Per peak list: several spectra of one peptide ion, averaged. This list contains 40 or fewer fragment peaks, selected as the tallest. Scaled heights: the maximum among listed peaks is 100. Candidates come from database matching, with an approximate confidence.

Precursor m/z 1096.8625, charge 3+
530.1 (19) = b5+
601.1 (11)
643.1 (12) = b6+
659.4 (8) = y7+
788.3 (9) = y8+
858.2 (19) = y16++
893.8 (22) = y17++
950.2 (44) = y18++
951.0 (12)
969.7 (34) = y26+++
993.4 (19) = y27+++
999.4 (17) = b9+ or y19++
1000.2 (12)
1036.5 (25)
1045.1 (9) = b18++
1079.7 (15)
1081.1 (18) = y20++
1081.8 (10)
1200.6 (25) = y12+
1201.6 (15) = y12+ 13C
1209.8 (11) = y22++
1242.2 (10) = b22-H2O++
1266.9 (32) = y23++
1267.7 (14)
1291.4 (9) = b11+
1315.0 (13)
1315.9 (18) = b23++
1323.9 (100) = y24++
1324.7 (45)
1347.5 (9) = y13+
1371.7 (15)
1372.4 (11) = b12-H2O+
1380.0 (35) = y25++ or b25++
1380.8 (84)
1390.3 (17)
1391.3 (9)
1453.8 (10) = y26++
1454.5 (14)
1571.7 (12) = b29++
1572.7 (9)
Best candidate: Q[Gln->pyro-Glu]AEAFLNNQEYVLAHTEM[Oxidation]PTTLEGAEAAIK
Confidence: confident
Bonds covered: 16 of 29

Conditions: Sample organism: Rattus norvegicus. Peptide fragmentation: CID. Fragment m/z values are accurate only to about 0.5.